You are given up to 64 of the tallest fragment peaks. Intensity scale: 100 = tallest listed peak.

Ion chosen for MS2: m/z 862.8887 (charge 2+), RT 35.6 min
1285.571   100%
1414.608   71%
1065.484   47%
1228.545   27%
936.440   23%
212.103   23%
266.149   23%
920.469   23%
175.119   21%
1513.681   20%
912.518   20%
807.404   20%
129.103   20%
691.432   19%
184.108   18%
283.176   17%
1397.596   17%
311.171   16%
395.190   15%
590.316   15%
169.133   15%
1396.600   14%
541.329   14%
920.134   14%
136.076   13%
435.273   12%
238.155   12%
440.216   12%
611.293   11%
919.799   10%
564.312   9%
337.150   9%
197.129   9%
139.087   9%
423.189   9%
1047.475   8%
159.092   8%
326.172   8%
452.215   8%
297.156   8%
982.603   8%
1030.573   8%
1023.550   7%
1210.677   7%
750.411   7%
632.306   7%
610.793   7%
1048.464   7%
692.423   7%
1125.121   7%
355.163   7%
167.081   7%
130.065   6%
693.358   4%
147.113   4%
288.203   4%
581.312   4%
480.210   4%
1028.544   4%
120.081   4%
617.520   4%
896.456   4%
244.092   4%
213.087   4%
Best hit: [Carbamidomethyl]-GPVEGYEENEEFLR
Certainty: moderate
Observed mass: 1723.763 Da
Fragment ions:
1285.571   100% [y10+]
1414.608   71% [y11+]
1065.484   47% [y8+]
1228.545   27% [y9+]
936.440   23% [y7+]
212.103   23% [b2+]
266.149   23% [none]
920.469   23% [none]
175.119   21% [y1+]
1513.681   20% [y12+]
912.518   20% [none]
807.404   20% [y6+]
129.103   20% [none]
691.432   19% [none]
184.108   18% [a2+]
283.176   17% [a3+]
1397.596   17% [y11-NH3+]
311.171   16% [b3+]
395.190   15% [none]
590.316   15% [none]
169.133   15% [int PV-CO]
1396.600   14% [y11-H2O+]
541.329   14% [none]
920.134   14% [none]
136.076   13% [Imm-Y]
435.273   12% [y3+]
238.155   12% [none]
440.216   12% [b4+]
611.293   11% [none]
919.799   10% [none]
564.312   9% [y4+]
337.150   9% [none]
197.129   9% [int PV]
139.087   9% [none]
423.189   9% [none]
1047.475   8% [y8-H2O+]
159.092   8% [none]
326.172   8% [int PVE]
452.215   8% [none]
297.156   8% [none]
982.603   8% [none]
1030.573   8% [none]
1023.550   7% [none]
1210.677   7% [none]
750.411   7% [none]
632.306   7% [none]
610.793   7% [none]
1048.464   7% [y8-NH3+]
692.423   7% [none]
1125.121   7% [none]
355.163   7% [none]
167.081   7% [none]
130.065   6% [none]
693.358   4% [y5+]
147.113   4% [none]
288.203   4% [y2+]
581.312   4% [none]
480.210   4% [none]
1028.544   4% [none]
120.081   4% [Imm-F]
617.520   4% [none]
896.456   4% [none]
244.092   4% [int EN]
213.087   4% [none]

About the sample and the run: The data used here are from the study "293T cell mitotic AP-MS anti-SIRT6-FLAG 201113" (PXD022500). This sample is of Homo sapiens origin. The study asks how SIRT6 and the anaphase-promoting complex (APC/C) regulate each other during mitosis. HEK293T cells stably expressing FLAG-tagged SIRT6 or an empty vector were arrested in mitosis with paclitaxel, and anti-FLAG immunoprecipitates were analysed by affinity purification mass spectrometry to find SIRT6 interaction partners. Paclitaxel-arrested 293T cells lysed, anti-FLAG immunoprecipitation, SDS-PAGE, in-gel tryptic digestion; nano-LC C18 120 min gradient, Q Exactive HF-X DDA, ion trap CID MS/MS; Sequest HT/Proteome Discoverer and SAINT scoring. Sample conditions: strain: HEK293T; material: cells; treatment: paclitaxel (mitotic arrest); time: mitosis; medium: DMEM with 10% fetal bovine serum; extract: anti-FLAG immunoprecipitation, in-gel digest. Digestion of the proteins employed trypsin. Fragmentation | HCD.